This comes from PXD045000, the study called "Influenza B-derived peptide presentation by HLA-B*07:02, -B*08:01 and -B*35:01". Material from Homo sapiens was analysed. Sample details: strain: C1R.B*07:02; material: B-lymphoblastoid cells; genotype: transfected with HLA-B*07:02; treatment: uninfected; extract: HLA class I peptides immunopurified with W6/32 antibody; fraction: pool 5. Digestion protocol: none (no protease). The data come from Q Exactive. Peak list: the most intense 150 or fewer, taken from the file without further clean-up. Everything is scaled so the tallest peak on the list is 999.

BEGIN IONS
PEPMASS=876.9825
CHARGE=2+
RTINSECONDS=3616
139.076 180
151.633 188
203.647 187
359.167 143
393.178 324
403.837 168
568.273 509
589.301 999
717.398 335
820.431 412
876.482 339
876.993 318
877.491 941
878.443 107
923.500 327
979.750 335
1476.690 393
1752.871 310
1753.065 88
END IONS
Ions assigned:
ion	m/z
y3 +NM(ox)L	393.178
y5 +PV	589.301
y6 +K	717.398
y14++	820.431
b5	568.273
b8 +IEI	923.500
Proposed sequence: LPQNDIEILKPVNM(ox)L
ID confidence: 90%
Could also be: none in contention
Chemical formula: C78H133N19O24S
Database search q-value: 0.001
Protein's organism: Homo sapiens
Observed mass: 1751.950 Da
Order not fixed by the main ion series: P2-D5, I6-I8, P11-V12, N13-L15